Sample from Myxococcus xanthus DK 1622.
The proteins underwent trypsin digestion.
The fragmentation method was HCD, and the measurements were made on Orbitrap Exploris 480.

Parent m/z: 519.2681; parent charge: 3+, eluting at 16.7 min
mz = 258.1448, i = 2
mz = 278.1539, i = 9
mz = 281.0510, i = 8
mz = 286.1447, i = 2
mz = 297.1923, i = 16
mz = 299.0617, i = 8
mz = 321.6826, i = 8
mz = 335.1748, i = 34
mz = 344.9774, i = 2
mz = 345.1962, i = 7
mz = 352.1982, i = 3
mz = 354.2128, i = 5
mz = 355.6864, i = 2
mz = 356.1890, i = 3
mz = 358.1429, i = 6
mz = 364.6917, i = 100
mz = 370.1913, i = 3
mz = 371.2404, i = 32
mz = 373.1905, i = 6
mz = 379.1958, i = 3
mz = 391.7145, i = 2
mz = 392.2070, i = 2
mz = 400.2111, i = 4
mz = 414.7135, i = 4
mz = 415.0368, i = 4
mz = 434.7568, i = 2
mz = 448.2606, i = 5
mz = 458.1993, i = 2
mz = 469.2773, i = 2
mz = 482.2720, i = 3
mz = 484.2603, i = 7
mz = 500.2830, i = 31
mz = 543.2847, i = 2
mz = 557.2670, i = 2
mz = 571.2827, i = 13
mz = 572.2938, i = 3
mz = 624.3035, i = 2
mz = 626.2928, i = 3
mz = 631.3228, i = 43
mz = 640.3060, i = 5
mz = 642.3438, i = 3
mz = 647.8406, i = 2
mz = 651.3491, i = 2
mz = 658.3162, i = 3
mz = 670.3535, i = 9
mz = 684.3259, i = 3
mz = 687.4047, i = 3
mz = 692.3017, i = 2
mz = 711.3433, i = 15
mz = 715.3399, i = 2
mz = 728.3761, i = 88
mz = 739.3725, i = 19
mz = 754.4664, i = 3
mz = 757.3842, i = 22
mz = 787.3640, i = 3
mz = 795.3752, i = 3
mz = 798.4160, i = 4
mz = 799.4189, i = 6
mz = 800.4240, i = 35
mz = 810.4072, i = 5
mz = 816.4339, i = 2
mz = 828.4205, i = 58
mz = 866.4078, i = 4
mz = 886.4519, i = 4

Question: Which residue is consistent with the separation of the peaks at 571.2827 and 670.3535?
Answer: Spacing 99.0708 -> valine (V), residue mass 99.0684.

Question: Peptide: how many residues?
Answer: Number of residues: 14.

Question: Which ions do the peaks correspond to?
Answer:
m/z 371.2404: y3
m/z 500.2830: y4
m/z 631.3228: y5
m/z 728.3761: y6
m/z 364.6917: y6++
m/z 799.4189: y7
m/z 400.2111: y7++
m/z 886.4519: y8
m/z 571.2827: b5
m/z 286.1447: b5++
m/z 670.3535: b6
m/z 757.3842: b7
m/z 379.1958: b7++
m/z 828.4205: b8
m/z 414.7135: b8++
m/z 354.2128: y3-NH3
m/z 482.2720: y4-H2O
m/z 711.3433: y6-NH3
m/z 355.6864: y6-H2O++
m/z 484.2603: y9-H2O++
m/z 739.3725: b7-H2O
m/z 370.1913: b7-H2O++
m/z 810.4072: b8-H2O
m/z 543.2847: a5
m/z 800.4240: a8
m/z 258.1448: int(VSA)
m/z 358.1429: int(PME)
m/z 458.1993: int(DRGE)

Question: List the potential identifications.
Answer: LDRGEVSAPMEPVR 0.99

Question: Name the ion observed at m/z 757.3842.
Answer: The peak at m/z 757.3842 is assigned to b7, which represents the first 7 residues (LDRGEVS), charge 1+.

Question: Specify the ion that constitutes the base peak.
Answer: m/z 364.6917 = y6++; the last 6 residues (PMEPVR), charge 2+.